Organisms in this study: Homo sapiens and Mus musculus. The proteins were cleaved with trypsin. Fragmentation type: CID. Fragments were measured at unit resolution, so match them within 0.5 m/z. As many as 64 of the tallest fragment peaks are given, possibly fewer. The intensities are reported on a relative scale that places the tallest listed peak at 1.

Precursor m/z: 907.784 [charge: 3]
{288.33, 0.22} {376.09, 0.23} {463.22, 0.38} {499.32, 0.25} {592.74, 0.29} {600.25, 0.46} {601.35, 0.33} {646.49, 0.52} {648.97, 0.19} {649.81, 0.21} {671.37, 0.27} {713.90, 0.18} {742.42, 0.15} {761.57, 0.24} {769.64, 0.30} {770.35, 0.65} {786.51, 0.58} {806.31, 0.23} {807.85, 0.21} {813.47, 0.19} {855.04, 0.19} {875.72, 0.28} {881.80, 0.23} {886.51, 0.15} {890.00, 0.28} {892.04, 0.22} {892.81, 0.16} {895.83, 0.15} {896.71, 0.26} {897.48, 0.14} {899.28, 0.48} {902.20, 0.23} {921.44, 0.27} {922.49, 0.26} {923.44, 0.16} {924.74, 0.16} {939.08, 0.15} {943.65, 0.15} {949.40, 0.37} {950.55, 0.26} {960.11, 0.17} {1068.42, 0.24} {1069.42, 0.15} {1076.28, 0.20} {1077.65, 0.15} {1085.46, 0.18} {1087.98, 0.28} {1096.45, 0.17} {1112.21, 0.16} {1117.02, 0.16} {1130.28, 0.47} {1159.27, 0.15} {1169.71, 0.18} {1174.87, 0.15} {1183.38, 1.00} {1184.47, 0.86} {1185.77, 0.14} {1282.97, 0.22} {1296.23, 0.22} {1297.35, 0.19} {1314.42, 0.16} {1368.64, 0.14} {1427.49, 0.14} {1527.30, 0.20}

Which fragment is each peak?
376.09 -> y1 | 463.22 -> y2 | 499.32 -> b3 | 600.25 -> y3 | 646.49 -> b4 | 671.37 -> y4 | 769.64 -> y12^2 or b12^2 | 786.51 -> y5 | 806.31 -> b5 | 813.47 -> b13^2 | 892.04 -> y14-H2O^2 | 921.44 -> b6 | 949.40 -> y6 | 950.55 -> y6 M+1 | 1068.42 -> b7 | 1069.42 -> b7 M+1 | 1096.45 -> y7 | 1112.21 -> y17^2 | 1130.28 -> b18^2 | 1183.38 -> y8 or b8

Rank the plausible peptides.
(+229.16)-IGVFC(+57.02)DFDGGQLSFYDAHSK(+229.16)
Probability correct: 0.99

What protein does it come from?
FSD1-like protein (Fsd1l, Q8BYN5, Mus musculus), residues 429 to 448.

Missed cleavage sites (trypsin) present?
None were missed.

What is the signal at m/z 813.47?
m/z 813.47 corresponds to b13^2, i.e. the first 13 residues (IGVFCDFDGGQLS), charge 2+.

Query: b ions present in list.
b3, b4, b5, b6, b7, b13 and b18.